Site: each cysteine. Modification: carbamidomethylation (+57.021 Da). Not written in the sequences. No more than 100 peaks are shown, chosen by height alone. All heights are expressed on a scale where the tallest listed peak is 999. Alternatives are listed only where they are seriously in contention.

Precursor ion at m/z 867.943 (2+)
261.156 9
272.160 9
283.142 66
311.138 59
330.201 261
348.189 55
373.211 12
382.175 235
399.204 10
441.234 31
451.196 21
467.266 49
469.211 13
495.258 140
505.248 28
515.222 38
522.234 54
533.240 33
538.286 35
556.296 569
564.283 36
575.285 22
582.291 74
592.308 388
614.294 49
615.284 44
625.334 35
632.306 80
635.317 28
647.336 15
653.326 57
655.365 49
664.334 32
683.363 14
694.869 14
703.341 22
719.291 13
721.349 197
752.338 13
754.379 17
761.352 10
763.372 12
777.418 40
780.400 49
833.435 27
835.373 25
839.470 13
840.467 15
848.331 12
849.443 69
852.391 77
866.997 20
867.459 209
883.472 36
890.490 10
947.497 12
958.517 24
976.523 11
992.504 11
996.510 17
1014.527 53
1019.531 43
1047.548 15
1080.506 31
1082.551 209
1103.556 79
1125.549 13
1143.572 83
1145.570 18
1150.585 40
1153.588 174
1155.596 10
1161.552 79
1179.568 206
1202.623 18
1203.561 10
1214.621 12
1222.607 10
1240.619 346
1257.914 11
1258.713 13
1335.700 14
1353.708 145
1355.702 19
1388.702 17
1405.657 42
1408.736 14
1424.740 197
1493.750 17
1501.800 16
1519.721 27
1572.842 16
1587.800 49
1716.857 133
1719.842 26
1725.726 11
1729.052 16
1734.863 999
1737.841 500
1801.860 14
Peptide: FYALSAK[hydroxyisobutyryl]FEPFSNK (90%)
Modifications: hydroxyisobutyrylation on K7
Monoisotopic mass: 1733.8665 Da
Share of listed intensity explained: 52%
Protein's organism: Mus musculus
Peak identities:
y2	261.156
internal ALS	272.160
a2	283.142
b2	311.138
y3	348.189
b3	382.175
a4	467.266
b4	495.258
b5-H2O	564.283
y5-NH3	575.285
b5	582.291
y5	592.308
a6	625.334
b6-H2O	635.317
b6	653.326
y6-H2O	703.341
y6	721.349
b7-H2O	849.443
b8-H2O	996.510
b8	1014.527
y8	1082.551
b9-H2O	1125.549
b9	1143.572
y9	1153.588
b10-H2O	1222.607
b10	1240.619
y11-H2O	1335.700
y11	1353.708
y12	1424.740
y13	1587.800
prec	1734.863

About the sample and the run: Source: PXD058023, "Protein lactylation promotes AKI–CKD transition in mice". The material is from Mus musculus. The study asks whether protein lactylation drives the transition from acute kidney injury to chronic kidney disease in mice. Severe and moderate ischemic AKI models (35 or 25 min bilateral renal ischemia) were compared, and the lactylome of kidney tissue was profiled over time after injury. Conditions of this sample: material: kidney. Enzymatic digestion was performed using trypsin. MS used: timsTOF Pro. Where isotope peaks gave a fragment's charge, it was converted to its singly charged m/z.